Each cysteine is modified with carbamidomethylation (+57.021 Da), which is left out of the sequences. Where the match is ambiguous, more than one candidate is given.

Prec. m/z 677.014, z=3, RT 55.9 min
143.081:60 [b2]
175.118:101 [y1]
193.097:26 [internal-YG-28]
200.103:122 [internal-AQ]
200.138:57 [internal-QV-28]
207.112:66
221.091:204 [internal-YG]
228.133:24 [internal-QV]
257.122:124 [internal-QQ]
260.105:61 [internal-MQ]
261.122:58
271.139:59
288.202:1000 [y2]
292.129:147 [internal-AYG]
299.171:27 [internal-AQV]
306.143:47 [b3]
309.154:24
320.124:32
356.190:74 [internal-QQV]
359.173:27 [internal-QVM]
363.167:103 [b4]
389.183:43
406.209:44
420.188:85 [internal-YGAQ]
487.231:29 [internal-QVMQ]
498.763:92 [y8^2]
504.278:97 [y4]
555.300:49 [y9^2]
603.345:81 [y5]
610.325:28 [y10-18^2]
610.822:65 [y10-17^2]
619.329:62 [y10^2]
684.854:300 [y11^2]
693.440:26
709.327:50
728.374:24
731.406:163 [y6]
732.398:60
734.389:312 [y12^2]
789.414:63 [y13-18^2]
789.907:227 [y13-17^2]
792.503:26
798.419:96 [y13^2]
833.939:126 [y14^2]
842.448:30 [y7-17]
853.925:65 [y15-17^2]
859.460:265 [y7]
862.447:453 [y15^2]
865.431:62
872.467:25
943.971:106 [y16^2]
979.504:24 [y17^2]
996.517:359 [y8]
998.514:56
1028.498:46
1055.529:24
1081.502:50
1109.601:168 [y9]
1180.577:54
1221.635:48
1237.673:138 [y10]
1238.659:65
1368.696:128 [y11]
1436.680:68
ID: AAYGAQVMQLHQQVTDLR, probability 99%
Mods: none
Monoisotopic mass: 2028.0211 Da
Explained intensity: 85%
Measured neutral mass: 2028.020 Da

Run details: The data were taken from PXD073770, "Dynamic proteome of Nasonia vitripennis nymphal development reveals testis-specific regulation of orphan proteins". The sample comes from Nasonia vitripennis. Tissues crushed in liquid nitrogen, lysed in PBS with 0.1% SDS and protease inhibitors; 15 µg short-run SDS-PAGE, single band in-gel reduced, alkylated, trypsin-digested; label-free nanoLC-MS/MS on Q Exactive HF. Cleavage enzyme: trypsin. Instrument: Q Exactive HF.